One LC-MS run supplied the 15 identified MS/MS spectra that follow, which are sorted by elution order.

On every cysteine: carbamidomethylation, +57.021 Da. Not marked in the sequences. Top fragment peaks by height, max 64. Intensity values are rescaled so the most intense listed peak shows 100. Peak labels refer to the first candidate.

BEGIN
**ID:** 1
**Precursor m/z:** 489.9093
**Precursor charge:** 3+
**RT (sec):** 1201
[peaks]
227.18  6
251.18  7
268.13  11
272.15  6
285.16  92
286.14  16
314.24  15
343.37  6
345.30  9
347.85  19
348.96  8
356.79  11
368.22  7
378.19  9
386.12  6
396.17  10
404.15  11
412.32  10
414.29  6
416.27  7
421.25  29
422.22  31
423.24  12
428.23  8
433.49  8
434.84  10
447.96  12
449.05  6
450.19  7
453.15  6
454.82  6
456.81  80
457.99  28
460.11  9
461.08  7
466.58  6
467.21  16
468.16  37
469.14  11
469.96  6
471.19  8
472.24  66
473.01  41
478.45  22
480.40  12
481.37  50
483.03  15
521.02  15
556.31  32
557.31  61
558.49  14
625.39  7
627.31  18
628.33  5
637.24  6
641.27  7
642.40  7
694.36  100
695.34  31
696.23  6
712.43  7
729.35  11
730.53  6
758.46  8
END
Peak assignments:
456.81 → b9++
556.31 → y6
421.25 → b8++
627.31 → y7
467.21 → y5-H2O
521.02 → b11++
314.24 → y3 or y7++
447.96 → b9-H2O++
356.79 → b7++
412.32 → b8-H2O++
428.23 → y4
712.43 → b7
641.27 → b6
414.29 → y9++
628.33 → y7 13C
Possible sequences:
* SRPQTAAEAAGNSHA (prob. 99%)
Precursor neutral mass: 1466.706 Da
Residues whose order the peaks leave open: S1-A6, A10-G11, N12-A15

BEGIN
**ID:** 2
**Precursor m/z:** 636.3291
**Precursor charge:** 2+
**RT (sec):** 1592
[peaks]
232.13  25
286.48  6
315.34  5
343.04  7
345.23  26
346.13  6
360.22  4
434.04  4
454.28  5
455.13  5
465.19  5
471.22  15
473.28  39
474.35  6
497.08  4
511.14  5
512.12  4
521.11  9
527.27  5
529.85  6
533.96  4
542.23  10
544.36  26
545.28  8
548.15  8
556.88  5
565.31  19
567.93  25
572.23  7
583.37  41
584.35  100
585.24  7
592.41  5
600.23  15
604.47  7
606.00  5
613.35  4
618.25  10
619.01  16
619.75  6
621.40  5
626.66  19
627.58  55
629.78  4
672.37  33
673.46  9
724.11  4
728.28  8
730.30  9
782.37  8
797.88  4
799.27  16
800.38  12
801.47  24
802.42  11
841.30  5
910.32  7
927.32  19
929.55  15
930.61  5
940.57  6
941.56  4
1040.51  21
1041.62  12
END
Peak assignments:
627.58 → prec-H2O++
473.28 → y4
672.37 → y6
345.23 → y3
544.36 → y5
232.13 → y2
801.47 → y7
1040.51 → b10
927.32 → b9
565.31 → y10++
799.27 → b8
471.22 → b5
929.55 → y8
600.23 → b6
1041.62 → b10 13C
802.42 → y7 13C
673.46 → y6 13C
728.28 → b7
782.37 → b8-NH3
545.28 → y5 13C
343.04 → b4
572.23 → a6
910.32 → b9-NH3
529.85 → y9++
474.35 → y4 13C
465.19 → y8++
454.28 → b5-NH3
930.61 → y8 13C
527.27 → y5-NH3
Possible sequences:
* AAAEQEQAQLGR (prob. 99%)
Precursor neutral mass: 1270.644 Da
Residues whose order the peaks leave open: G11-R12

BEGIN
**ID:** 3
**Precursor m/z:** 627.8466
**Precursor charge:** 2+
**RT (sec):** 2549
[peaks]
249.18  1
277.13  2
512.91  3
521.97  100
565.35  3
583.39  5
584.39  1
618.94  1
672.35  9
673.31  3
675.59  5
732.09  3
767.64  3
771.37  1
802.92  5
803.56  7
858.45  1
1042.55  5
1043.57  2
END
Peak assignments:
521.97 → y10++
672.35 → y6
583.39 → b6
1042.55 → y10
673.31 → y6 13C
565.35 → b6-H2O
512.91 → y10-H2O++
1043.57 → y10 13C
584.39 → b6 13C
771.37 → y7
858.45 → y8
Possible sequences:
* VLPSSVPVEGDR (prob. 90%)
Precursor neutral mass: 1253.679 Da
Residues whose order the peaks leave open: V1-L2, P3-S4, P7-R12

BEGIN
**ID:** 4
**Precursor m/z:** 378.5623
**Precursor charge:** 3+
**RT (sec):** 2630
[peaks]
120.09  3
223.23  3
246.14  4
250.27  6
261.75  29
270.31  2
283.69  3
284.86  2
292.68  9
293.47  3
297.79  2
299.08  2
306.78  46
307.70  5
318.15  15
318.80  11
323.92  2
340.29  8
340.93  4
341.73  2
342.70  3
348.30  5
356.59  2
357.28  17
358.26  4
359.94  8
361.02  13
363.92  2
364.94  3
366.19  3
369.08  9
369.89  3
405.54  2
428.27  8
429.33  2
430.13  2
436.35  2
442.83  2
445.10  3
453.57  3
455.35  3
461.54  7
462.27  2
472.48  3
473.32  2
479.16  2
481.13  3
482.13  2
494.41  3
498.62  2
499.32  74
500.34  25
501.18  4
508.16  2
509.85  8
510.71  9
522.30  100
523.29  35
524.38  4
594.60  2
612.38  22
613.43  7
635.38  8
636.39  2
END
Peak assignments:
522.30 → y4
499.32 → b5
306.78 → b6++
523.29 → y4 13C
261.75 → y4++
500.34 → b5 13C
612.38 → b6
357.28 → y3-H2O
318.15 → y5++
428.27 → b4
635.38 → y5
613.43 → b6 13C
246.14 → y2
120.09 → immonium F
636.39 → y5 13C
429.33 → b4 13C
Possible sequences:
* KAVEALFEVK (prob. 99%)
Precursor neutral mass: 1132.665 Da
Residues whose order the peaks leave open: K1-E4, F7-E8, V9-K10

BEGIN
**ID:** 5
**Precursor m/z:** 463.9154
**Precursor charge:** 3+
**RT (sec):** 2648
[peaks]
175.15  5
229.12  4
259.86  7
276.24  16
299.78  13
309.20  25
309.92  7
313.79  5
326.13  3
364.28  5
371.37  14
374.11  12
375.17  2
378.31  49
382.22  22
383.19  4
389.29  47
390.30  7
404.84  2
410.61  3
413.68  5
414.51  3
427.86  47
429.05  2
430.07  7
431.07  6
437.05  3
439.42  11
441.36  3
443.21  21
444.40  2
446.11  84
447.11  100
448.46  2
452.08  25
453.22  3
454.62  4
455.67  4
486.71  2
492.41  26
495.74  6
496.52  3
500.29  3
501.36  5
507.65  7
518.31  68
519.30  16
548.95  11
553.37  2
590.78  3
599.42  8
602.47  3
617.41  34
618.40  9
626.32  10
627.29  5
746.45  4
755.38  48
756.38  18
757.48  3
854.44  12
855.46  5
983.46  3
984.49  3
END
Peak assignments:
447.11 → y7++
518.31 → y4
378.31 → b7-H2O++
755.38 → b7-H2O
389.29 → y3
427.86 → b8-H2O++
617.41 → y5
492.41 → b9-H2O++
309.20 → y5++
382.22 → b4-H2O
756.38 → b7-H2O 13C
519.30 → y4 13C
276.24 → y2
371.37 → y3-H2O
374.11 → y6++
854.44 → b8-H2O
548.95 → b10-H2O++
626.32 → b6-H2O
618.40 → y5 13C
390.30 → y3 13C
175.15 → y1
627.29 → b6-H2O 13C
746.45 → y6
500.29 → y4-H2O
602.47 → y10++
Possible sequences:
* EGGRPFEVELTR (prob. 99%)
Precursor neutral mass: 1388.724 Da
Residues whose order the peaks leave open: E1-G2, G3-P5

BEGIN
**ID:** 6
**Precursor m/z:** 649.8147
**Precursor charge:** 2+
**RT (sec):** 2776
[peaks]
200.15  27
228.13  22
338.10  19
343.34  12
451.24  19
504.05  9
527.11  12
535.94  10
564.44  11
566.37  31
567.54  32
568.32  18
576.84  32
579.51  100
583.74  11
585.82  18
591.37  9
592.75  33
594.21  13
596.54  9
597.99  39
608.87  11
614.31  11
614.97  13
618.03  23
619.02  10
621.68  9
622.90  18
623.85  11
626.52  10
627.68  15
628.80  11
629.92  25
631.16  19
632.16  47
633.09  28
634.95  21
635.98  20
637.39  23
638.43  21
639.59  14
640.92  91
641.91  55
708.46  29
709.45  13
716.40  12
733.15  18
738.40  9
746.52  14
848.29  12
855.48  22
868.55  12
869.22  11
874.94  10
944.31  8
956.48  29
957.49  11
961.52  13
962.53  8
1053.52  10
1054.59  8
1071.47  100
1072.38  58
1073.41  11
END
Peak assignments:
1071.47 → y9
640.92 → prec-H2O++
1072.38 → y9 13C
592.75 → y10++
566.37 → y4
708.46 → y6
956.48 → y8
200.15 → a2
637.39 → y5
855.48 → y7
228.13 → b2
338.10 → y2
451.24 → y3
961.52 → b9
709.45 → y6 13C
343.34 → b3
716.40 → b7-NH3
957.49 → y8 13C
1053.52 → y9-H2O
591.37 → b5
1054.59 → y9-H2O 13C
962.53 → b9 13C
Possible sequences:
* NIDTM[Oxidation]AADIYR (prob. 99%)
Precursor neutral mass: 1297.615 Da
Residues whose order the peaks leave open: Y10-R11

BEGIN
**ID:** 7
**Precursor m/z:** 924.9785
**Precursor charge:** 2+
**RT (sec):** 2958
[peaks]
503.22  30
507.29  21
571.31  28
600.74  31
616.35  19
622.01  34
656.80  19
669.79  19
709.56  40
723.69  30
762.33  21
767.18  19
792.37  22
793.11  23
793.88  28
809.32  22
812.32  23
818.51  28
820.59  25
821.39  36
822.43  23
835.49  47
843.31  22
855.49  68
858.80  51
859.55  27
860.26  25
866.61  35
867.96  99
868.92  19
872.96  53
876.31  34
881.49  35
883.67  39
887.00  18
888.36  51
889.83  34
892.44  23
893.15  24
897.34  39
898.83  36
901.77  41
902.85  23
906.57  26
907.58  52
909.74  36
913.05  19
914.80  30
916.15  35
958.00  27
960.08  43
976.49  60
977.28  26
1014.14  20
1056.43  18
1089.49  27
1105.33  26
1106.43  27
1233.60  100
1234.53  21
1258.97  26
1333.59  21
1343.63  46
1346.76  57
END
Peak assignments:
1233.60 → y11
855.49 → b8-H2O
976.49 → y9
1346.76 → y12
916.15 → prec-H2O++
889.83 → y16++
503.22 → b5
723.69 → y13++
1105.33 → y10
1234.53 → y11 13C
507.29 → y4
616.35 → b6
Possible sequences:
* AFGQVIKEGPAEDFANR (prob. 90%)
* AFGQVLKEGPAEDFANR (prob. 10%)
Precursor neutral mass: 1847.942 Da
Residues whose order the peaks leave open: F2-Q4, G9-D13, F14-R17

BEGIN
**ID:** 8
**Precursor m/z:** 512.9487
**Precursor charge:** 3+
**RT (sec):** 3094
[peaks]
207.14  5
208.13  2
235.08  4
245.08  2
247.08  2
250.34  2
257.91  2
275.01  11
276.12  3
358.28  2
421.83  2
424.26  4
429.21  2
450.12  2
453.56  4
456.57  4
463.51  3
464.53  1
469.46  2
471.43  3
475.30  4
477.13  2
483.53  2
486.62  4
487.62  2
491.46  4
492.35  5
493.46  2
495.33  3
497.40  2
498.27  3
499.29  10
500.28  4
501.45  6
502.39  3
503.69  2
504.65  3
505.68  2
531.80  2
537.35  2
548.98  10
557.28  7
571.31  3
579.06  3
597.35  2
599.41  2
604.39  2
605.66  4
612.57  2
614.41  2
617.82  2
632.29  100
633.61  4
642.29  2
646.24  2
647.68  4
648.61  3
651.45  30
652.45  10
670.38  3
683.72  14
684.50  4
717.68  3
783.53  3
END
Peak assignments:
632.29 → b5 or b12++
275.01 → b2
499.29 → y5
500.28 → y5 13C
Possible sequences:
* NCPFIGHVLPGAVR (prob. 90%)
Precursor neutral mass: 1535.824 Da
Residues whose order the peaks leave open: N1-C2, P3-L9, P10-R14

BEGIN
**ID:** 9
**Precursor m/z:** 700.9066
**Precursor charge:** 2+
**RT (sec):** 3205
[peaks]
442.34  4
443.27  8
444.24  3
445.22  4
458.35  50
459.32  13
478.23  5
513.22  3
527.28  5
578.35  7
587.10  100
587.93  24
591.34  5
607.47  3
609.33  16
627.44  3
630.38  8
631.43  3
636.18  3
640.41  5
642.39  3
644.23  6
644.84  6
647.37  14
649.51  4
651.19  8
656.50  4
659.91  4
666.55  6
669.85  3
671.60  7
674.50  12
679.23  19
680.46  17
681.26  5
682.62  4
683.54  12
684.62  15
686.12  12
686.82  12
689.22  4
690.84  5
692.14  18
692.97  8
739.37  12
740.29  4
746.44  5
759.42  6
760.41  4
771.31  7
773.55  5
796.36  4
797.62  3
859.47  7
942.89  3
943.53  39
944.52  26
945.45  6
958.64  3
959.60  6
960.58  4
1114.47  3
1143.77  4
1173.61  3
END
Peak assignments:
458.35 → y4
943.53 → b9
944.52 → b9 13C
692.14 → prec-H2O++
459.32 → y4 13C
630.38 → y6
771.31 → b7
759.42 → y7
959.60 → y9
960.58 → y9 13C
1143.77 → y11
760.41 → y7 13C
442.34 → b4
642.39 → b6
631.43 → y6 13C
Possible sequences:
* TRLASLEGDLGLR (prob. 90%)
Precursor neutral mass: 1399.799 Da
Residues whose order the peaks leave open: T1-R2, L3-A4, S5-L6, G8-D9, L10-R13

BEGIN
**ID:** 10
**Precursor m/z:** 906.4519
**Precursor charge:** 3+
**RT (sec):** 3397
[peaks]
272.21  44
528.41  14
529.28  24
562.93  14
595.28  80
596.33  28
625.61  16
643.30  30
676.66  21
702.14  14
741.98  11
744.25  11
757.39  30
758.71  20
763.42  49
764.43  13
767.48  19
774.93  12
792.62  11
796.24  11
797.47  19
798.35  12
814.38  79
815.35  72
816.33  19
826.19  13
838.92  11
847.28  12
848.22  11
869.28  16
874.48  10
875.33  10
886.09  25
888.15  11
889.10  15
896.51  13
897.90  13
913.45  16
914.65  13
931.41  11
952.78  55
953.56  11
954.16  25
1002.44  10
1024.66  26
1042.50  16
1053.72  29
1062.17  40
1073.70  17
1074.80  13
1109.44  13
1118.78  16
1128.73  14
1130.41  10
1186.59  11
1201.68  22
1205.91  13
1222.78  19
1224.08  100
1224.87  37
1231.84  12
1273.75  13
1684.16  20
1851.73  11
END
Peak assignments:
595.28 → b8
763.42 → b10
1062.17 → y22++
596.33 → b8 13C
1201.68 → b16
1073.70 → b14
1118.78 → y23++
913.45 → b12-H2O
1128.73 → y10
764.43 → b10 13C
1074.80 → b14 13C
931.41 → b12
838.92 → b21++
1002.44 → b13
1130.41 → b15
Possible sequences:
* AGGAPAGLPAPAAAGAAEMGSPVGNDQQQR (prob. 90%)
Precursor neutral mass: 2716.334 Da
Residues whose order the peaks leave open: A1-G7, P9-A10, P11-A12, A17-G20, P22-R30

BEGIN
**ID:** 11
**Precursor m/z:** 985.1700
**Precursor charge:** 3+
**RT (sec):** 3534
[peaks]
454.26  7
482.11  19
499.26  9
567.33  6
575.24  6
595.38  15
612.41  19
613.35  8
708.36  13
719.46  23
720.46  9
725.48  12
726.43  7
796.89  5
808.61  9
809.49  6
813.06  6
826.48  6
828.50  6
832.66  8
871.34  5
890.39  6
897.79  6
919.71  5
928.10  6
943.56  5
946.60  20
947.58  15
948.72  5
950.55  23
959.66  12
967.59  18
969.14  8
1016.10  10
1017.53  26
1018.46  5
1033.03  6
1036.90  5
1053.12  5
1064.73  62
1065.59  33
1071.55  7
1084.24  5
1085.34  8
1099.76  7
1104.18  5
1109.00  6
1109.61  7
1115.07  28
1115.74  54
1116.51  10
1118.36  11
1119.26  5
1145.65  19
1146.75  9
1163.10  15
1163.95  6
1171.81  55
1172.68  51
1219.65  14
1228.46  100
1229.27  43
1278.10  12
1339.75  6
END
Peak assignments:
1228.46 → y24++
1064.73 → y21++
1171.81 → y23++
1115.07 → y22++
1017.53 → y10
719.46 → y7
946.60 → y9
612.41 → b6
1145.65 → y11
595.38 → b6-NH3
708.36 → b7-NH3
1278.10 → y25++
725.48 → b7
1118.36 → b22++
1016.10 → y20++
499.26 → b5
720.46 → y7 13C
808.61 → b8-H2O
969.14 → b19++
613.35 → b6 13C
726.43 → b7 13C
826.48 → b8
575.24 → y5
1339.75 → b27++
1018.46 → y10 13C
Possible sequences:
* GLDNVILTPHVGGSTM[Oxidation]EAQANIGSEVAEK (prob. 99%)
Precursor neutral mass: 2952.488 Da
Residues whose order the peaks leave open: G1-N4, H10-A18, N21-I22, G23-S24, E25-A27, E28-K29

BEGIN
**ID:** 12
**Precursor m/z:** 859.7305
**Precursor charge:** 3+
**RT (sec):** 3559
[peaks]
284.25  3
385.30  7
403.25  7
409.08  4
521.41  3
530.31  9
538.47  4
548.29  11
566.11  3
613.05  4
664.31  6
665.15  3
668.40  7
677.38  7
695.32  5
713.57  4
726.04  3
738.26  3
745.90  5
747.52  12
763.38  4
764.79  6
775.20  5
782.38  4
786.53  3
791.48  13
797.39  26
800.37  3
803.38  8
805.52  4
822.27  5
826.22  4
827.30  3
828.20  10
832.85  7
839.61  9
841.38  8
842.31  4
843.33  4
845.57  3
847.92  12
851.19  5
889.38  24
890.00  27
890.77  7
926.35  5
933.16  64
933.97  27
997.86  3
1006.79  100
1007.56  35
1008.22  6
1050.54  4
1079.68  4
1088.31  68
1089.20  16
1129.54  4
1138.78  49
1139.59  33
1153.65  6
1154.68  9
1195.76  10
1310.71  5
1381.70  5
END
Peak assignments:
1006.79 → y18++
1088.31 → y19++
933.16 → y17++
1138.78 → y20++
797.39 → y21+++
889.38 → y16++
747.52 → y5
548.29 → b5-H2O
530.31 → y14-H2O+++ or y14-NH3+++
803.38 → y14++
403.25 → b4
385.30 → b4-H2O
745.90 → y13++
695.32 → b6-H2O
843.33 → y6-H2O
782.38 → b7-H2O
284.25 → b3-H2O
566.11 → b5
800.37 → b7
Possible sequences:
* TSLTYFSGDDIDAAGSDNKEWER (prob. 90%)
Precursor neutral mass: 2576.170 Da
Residues whose order the peaks leave open: T1-S2, G8-D9, I11-N18, K19-R23

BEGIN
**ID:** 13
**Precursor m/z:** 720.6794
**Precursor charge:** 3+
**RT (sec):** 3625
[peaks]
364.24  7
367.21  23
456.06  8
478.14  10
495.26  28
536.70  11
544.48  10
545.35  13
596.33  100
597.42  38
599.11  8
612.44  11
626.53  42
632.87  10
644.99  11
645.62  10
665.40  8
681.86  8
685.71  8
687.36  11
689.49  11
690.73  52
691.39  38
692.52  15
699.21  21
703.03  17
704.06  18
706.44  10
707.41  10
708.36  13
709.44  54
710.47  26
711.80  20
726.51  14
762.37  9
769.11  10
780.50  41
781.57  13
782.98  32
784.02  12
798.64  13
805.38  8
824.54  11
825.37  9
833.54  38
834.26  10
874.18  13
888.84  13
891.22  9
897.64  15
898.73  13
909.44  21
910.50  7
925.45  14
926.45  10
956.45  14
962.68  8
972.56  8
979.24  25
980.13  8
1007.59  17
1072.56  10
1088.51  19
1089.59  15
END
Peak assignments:
596.33 → y5
709.44 → y6
690.73 → b10++
626.53 → b9++
780.50 → y7
833.54 → b13++
597.42 → y5 13C
782.98 → b12++
495.26 → y4
710.47 → y6 13C
979.24 → b15++
367.21 → y3
909.44 → y8
1088.51 → b8
1007.59 → b16++
897.64 → b14++
1089.59 → b8 13C
726.51 → b11++
925.45 → b7
781.57 → y7 13C
824.54 → b13-H2O++
926.45 → b7 13C
1072.56 → y9
681.86 → b10-H2O++
962.68 → y15-H2O++
910.50 → y8 13C
Possible sequences:
* AFEERYEYYEALTQYGK (prob. 99%)
Precursor neutral mass: 2159.016 Da
Residues whose order the peaks leave open: A1-E7

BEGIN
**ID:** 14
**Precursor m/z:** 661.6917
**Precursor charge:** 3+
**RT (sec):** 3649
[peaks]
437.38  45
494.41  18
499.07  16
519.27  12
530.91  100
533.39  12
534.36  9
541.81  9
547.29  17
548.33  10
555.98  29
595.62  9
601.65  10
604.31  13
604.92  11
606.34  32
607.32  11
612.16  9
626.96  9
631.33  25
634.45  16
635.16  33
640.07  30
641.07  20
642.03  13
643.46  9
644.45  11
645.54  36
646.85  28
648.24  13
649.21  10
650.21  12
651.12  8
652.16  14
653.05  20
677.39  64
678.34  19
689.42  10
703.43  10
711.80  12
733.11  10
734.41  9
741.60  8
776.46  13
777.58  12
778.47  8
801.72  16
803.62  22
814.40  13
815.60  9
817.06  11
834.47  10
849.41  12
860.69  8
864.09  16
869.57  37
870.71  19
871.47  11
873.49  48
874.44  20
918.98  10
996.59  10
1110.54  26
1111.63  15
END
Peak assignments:
677.39 → y7
873.49 → y9
437.38 → y9++
606.34 → y6
555.98 → b9++
1110.54 → b9
874.44 → y9 13C
678.34 → y7 13C
494.41 → y10++
1111.63 → b9 13C
776.46 → y8
604.31 → b10++
519.27 → y5
849.41 → b7
607.32 → y6 13C
996.59 → b8
918.98 → b17++ or y17++
733.11 → b13++
689.42 → b12++
Possible sequences:
* FVERIGFFNPVASGSEVK (prob. 99%)
Precursor neutral mass: 1982.053 Da
Residues whose order the peaks leave open: F1-F7, G14-K18

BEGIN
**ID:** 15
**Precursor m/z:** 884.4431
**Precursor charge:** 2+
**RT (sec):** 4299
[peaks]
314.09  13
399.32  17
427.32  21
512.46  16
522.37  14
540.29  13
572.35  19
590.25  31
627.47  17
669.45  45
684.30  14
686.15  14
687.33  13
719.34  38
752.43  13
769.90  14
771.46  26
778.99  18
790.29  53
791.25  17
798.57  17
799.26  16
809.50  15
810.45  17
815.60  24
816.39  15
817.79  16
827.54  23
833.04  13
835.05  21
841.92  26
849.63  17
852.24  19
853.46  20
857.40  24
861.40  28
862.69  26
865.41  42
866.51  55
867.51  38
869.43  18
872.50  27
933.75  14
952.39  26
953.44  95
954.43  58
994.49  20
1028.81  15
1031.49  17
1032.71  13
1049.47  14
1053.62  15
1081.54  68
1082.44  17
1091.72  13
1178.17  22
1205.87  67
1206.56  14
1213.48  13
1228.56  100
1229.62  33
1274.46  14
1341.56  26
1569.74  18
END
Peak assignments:
1228.56 → y10
953.44 → y8
1081.54 → y9
954.43 → y8 13C
790.29 → y7
669.45 → b6-H2O
719.34 → y6
1229.62 → y10 13C
590.25 → y5
1341.56 → y11
815.60 → b7
427.32 → b4
572.35 → y5-H2O
1569.74 → y13
791.25 → y7 13C
1031.49 → b9-H2O
1082.44 → y9 13C
399.32 → a4
522.37 → b5-H2O
1049.47 → b9
314.09 → b3
540.29 → b5
Possible sequences:
* TPDLLFQYAEQAESR (prob. 99%)
Precursor neutral mass: 1766.872 Da
Residues whose order the peaks leave open: T1-P2, Q11-R15

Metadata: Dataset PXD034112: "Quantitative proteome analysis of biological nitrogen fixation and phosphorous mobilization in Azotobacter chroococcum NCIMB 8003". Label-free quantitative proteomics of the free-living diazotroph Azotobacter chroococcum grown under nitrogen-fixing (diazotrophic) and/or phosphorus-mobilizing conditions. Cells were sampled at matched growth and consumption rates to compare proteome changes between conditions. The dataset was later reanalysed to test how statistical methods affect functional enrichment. The sample: organism: Azotobacter chroococcum; strain: NCIMB 8003; material: cells. Proteolytic enzyme: trypsin. Setup: Orbitrap Fusion, CID. MS2 resolution: low (0.5 m/z tolerance).